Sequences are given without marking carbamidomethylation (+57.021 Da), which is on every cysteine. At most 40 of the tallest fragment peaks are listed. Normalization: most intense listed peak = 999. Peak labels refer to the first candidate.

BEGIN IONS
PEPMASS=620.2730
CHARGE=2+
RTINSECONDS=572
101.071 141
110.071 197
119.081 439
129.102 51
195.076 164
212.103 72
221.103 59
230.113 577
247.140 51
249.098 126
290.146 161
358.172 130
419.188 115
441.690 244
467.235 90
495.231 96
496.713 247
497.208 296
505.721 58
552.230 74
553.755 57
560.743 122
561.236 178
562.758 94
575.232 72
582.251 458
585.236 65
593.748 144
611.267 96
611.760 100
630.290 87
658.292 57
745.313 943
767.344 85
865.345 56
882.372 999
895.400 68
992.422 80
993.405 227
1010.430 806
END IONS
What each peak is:
y2 +RD: 290.146
y3 +E: 419.188
y4 +Y: 582.251
y5 +Y: 745.313
y6 +H: 882.372
y6 2+: 441.690
y7 +Q: 1010.430
y7 2+: 505.721
b2 +TQ: 230.113
b3 +Q: 358.172
b4 +H: 495.231
b5 +Y: 658.292
b8 2+ +YER: 553.755
y6-NH3: 865.345
y7-H2O: 992.422
y7-NH3: 993.405
y7-H2O 2+: 496.713
y7-NH3 2+: 497.208
y8-H2O 2+: 560.743
y8-NH3 2+: 561.236
b2-H2O: 212.103
a4: 467.235
p-H2O 2+: 611.267
p-NH3 2+: 611.760
Imm-Q: 101.071
Imm-H: 110.071
Likeliest peptide: TQQHYYERD (0.99)
Source protein: Glycogen phosphorylase, brain form (PYGB, P11216); Protein positions: 71-79; Taxon: Homo sapiens; Order not shown by the fragments: T1-Q2

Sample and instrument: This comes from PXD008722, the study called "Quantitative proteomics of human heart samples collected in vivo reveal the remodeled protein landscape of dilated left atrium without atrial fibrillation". Taxonomy: Homo sapiens. Experimental condition: material: right atrium biopsy; clinical group: mitral valve regurgitation; fraction: 11. Digestion enzyme: trypsin. The mass spectrometer used was Q Exactive, with HCD as the fragmentation method.